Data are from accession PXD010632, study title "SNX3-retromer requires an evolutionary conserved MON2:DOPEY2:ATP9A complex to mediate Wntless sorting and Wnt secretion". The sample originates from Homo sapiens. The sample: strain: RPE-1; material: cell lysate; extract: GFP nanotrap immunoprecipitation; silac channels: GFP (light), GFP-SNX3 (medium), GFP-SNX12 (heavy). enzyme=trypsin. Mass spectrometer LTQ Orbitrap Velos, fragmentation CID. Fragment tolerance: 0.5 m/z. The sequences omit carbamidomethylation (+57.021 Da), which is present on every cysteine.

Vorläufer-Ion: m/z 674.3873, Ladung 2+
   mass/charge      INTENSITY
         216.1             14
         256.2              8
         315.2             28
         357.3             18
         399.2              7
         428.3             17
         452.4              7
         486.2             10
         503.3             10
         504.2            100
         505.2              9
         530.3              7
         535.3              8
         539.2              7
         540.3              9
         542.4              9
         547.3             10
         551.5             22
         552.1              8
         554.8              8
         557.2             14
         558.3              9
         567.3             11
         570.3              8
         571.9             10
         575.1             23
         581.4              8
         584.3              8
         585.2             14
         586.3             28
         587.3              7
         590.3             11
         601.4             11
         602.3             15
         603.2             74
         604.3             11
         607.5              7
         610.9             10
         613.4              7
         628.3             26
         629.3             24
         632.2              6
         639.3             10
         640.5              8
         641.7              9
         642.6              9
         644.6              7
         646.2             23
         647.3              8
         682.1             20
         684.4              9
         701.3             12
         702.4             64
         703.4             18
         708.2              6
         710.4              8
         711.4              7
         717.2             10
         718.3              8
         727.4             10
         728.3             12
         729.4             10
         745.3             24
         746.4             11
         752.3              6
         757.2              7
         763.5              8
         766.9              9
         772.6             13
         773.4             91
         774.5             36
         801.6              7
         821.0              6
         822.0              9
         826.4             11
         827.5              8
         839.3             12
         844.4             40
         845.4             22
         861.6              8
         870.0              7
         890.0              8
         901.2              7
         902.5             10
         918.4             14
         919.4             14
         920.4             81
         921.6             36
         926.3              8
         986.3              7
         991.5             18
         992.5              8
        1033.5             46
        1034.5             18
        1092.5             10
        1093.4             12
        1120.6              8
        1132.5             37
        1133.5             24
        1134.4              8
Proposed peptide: SQVLFAVVFTAR(+10)
Confidence: 99%
Other contenders: none close
Calculated monoisotopic mass: 1346.7586 Da | Matched intensity: 62% | Cleavages seen: 9 of 11 | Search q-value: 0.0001 | Measured neutral mass: 1346.760 Da
Peak annotations:
- 357.3: y3+
- 504.2: y4+
- 603.2: y5+
- 702.4: y6+
- 773.4: y7+
- 920.4: y8+
- 1033.5: y9+
- 1132.5: y10+
- 216.1: b2+
- 315.2: b3+
- 428.3: b4+
- 575.1: b5+
- 646.2: b6+
- 745.3: b7+
- 844.4: b8+
- 991.5: b9+
- 1092.5: b10+
- 486.2: y4-H2O+
- 585.2: y5-H2O+
- 684.4: y6-H2O+
- 557.2: b5-H2O+
- 628.3: b6-H2O+
- 727.4: b7-H2O+
- 728.3: b7-NH3+
- 826.4: b8-H2O+
- 505.2: y4+ isotope
- 604.3: y5+ isotope
- 647.3: b6+ isotope
- 703.4: y6+ isotope
- 746.4: b7+ isotope
- 774.5: y7+ isotope
- 845.4: b8+ isotope
- 921.6: y8+ isotope
- 992.5: b9+ isotope
- 1034.5: y9+ isotope
- 1133.5: y10+ isotope